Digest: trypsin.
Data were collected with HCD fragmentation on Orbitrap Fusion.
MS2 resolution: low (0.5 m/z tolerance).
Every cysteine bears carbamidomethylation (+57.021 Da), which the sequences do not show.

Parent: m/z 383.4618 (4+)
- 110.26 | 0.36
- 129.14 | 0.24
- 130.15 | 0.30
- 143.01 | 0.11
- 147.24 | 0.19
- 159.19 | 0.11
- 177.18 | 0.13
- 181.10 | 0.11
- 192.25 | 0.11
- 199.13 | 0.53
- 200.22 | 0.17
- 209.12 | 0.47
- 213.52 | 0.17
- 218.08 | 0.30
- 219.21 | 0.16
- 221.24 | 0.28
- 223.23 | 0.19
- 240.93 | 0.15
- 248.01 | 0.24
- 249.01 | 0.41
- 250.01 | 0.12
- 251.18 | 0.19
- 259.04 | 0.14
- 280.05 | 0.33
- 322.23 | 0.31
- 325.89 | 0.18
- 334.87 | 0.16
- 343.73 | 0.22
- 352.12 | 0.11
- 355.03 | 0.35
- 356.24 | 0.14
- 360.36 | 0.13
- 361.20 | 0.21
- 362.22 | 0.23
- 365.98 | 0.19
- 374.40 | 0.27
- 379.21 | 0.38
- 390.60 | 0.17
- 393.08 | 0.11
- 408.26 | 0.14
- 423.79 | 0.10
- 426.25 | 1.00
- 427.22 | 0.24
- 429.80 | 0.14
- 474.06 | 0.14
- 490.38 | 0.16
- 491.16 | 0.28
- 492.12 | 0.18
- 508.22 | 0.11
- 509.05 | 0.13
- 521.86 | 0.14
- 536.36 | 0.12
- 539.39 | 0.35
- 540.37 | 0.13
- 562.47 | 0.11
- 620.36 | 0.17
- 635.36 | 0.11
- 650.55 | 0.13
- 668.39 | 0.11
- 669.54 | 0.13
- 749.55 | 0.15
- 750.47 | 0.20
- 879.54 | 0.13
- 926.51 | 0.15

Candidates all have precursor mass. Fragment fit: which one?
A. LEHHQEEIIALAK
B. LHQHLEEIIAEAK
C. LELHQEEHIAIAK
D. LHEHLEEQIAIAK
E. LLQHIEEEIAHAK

E - LLQHIEEEIAHAK. b and y ions matched: 7 for A, 9 for B, 7 for C, 8 for D and 13 for E.

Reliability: 0.98
Peak assignments:
- imm H, 110.26
- y1-H2O, 129.14
- y1, 147.24
- a2, 199.13
- b2-H2O, 209.12
- y2, 218.08
- y6++, 334.87
- y3, 355.03
- parent-H2O++++, 379.21
- y4-H2O, 408.26
- y4, 426.25
- y4 isotope, 427.22
- y5, 539.39
- y5 isotope, 540.37
- y6, 668.39
- y8, 926.51